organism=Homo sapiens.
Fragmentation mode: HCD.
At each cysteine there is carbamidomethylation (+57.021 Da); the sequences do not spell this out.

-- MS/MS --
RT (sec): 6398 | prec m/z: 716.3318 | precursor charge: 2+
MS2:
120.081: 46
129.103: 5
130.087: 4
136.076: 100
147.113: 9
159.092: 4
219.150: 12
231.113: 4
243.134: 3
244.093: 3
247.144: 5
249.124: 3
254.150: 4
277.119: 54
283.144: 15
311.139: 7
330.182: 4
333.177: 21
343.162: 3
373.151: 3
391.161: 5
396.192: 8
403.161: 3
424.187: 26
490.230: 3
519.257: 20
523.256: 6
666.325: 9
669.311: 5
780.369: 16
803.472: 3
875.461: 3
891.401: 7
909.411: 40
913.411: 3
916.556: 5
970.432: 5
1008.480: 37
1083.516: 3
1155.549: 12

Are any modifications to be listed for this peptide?
Yes, report acetylation on the N-terminus.

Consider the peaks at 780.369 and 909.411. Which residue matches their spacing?
Taking the difference yields 129.042, in agreement with glutamate (E), residue mass 129.043.

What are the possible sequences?
[Acetyl]-AYFVENFWGEK
Certainty: almost certain

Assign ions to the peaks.
120.081 imm F, 129.103 y1-H2O, 130.087 y1-NH3, 136.076 imm Y, 147.113 y1, 159.092 imm W, 219.150 internal-FV-CO, 244.093 internal-EN, 247.144 internal-FV, 249.124 a2, 277.119 b2, 283.144 internal-YF-CO, 311.139 internal-YF, 333.177 y3, 343.162 internal-VEN, 373.151 internal-WGE, 391.161 internal-ENF, 396.192 a3, 424.187 b3, 490.230 internal-FVEN, 519.257 y4, 523.256 b4, 666.325 y5, 780.369 y6, 891.401 y7-H2O, 909.411 y7, 913.411 b7, 1008.480 y8, 1155.549 y9